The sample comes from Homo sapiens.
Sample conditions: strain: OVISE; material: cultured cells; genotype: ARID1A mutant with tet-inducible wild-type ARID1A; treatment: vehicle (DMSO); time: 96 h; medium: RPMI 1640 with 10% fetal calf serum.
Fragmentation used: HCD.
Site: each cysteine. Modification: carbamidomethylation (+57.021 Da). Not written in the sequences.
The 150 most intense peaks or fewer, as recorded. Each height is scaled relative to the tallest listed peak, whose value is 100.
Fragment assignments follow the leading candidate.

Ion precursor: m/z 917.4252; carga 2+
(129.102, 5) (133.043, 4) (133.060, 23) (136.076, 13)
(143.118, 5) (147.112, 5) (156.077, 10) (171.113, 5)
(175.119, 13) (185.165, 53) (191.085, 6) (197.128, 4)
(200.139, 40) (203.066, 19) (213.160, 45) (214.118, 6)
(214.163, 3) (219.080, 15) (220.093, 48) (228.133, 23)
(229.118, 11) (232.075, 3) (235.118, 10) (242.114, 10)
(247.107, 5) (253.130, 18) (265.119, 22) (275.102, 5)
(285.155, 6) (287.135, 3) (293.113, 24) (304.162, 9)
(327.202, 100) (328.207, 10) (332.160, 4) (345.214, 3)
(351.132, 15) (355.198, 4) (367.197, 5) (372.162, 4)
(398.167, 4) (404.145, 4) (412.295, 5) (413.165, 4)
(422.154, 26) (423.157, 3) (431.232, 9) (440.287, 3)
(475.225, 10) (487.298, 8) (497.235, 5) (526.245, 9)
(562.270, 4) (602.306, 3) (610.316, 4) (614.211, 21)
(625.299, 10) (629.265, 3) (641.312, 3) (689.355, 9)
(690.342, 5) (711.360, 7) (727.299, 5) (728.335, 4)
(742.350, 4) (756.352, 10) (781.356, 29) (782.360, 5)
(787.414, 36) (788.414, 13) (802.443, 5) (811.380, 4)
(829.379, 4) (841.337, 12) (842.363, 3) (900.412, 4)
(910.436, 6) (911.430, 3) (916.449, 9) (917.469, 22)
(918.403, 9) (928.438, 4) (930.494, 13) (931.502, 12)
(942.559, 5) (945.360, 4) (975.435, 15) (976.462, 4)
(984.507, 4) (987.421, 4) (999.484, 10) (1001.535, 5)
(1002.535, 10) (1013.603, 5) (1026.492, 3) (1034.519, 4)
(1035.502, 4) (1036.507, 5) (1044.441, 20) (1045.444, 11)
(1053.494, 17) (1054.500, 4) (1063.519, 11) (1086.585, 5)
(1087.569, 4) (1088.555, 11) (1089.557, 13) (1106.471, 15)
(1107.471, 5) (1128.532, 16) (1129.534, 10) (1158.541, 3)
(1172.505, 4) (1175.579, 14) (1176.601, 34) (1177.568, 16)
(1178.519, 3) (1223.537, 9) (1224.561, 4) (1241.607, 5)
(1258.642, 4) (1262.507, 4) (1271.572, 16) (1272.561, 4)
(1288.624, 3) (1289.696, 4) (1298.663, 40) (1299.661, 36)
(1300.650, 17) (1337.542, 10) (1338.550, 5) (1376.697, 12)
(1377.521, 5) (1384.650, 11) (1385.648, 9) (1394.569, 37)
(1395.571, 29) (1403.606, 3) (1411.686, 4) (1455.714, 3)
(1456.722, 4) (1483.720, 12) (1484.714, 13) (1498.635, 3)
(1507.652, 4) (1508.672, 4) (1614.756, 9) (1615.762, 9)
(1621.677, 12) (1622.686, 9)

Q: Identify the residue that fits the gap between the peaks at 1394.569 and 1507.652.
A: The gap equals 113.083 and corresponds to leucine or isoleucine (L/I), which has a residue mass of 113.084.

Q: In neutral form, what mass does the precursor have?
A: The neutral mass is 1832.836 Da, from (m/z − 1.00728) × 2.

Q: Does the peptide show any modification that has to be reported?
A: The answer is no.

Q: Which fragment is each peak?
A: y1 at 133.060; y2 at 220.093; y3 at 351.132; y7 at 781.356; y9 at 975.435; y10 at 1106.471; y12 at 1337.542; y13 at 1394.569; y14 at 1507.652; y15 at 1621.677; b2 at 213.160; b3 at 327.202; b4 at 440.287; b10 at 1053.494; b13 at 1384.650; b14 at 1483.720; b15 at 1614.756; y2-NH3 at 203.066; y8-H2O at 900.412; y13-NH3 at 1377.521; a2 at 185.165; a4 at 412.295; a14 at 1455.714; int. NLG at 285.155; int. PSF at 332.160; int. PSFVM at 562.270; imm. C(cam) at 133.043; b2 iso1 at 214.163; b3 iso1 at 328.207; y7 iso1 at 782.360; b10 iso1 at 1054.500; y10 iso1 at 1107.471; y12 iso1 at 1338.550; b13 iso1 at 1385.648; y13 iso1 at 1395.571; a14 iso1 at 1456.722; b14 iso1 at 1484.714; b15 iso1 at 1615.762; y15 iso1 at 1622.686

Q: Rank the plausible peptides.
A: LVNLGCAMGHPSFVMSN 99%

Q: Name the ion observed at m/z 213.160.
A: m/z: 213.160 | Ion: b2 | Description: the first 2 residues (LV), charge 1+

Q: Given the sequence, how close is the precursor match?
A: Theoretical m/z 917.4259; mass error -0.7 ppm.

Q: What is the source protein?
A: Adenosylhomocysteinase (AHCY, P23526), residues 344 to 360.